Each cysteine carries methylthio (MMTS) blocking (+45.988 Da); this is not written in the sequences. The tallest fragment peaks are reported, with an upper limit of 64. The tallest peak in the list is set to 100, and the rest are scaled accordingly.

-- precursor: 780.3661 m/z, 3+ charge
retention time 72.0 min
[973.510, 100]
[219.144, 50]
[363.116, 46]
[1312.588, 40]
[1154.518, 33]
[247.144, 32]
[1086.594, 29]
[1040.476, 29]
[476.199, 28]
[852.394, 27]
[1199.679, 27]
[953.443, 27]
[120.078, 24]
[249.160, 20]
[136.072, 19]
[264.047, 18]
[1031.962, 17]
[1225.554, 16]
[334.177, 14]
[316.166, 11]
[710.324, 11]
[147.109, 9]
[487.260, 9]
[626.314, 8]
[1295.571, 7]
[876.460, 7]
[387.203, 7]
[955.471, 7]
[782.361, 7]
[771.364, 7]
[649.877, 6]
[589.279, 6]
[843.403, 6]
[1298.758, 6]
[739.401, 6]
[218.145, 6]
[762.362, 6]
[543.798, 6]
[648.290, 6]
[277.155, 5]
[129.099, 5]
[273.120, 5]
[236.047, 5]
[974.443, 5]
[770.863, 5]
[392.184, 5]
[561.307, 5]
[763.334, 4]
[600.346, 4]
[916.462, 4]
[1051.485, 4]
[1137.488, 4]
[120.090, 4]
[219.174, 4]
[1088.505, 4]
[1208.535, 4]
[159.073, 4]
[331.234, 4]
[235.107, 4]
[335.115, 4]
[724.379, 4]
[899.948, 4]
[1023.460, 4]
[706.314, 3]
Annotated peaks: 1051.485 is y9; 843.403 is y15(2+); 899.948 is y16(2+); 974.443 is y17(2+); 1031.962 is y18(2+); 1088.505 is y19(2+); 277.155 is b2; 392.184 is b3; 1023.460 is y18-NH3(2+); 249.160 is a2
Candidate: YLDCINNVAHVGHCHPEVVK, probable, 90%
Modified residues: only the fixed ones | Chemical formula: C100H155N29O28S4 | Mass error: +12.2 ppm | Neutral mass: 2338.076 Da
Probably co-isolated: VFSANSTAACTELAK, charge 2, m/z 779.87; its peaks: 247.144 is b2; 331.234 is y3; 334.177 is b3; 710.324 is y6; 852.394 is y8; 953.443 is y9; 1040.476 is y10; 1154.518 is y11; 1225.554 is y12; 1312.588 is y13

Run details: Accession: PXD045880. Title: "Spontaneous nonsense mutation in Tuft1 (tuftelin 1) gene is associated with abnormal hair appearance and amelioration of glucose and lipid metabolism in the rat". Material from Rattus norvegicus was analysed. Sample conditions: strain: BXH6 recombinant inbred; material: liver; genotype: wild type. Proteolysis: trypsin. Fragmentation: HCD; instrument: Orbitrap Exploris 480.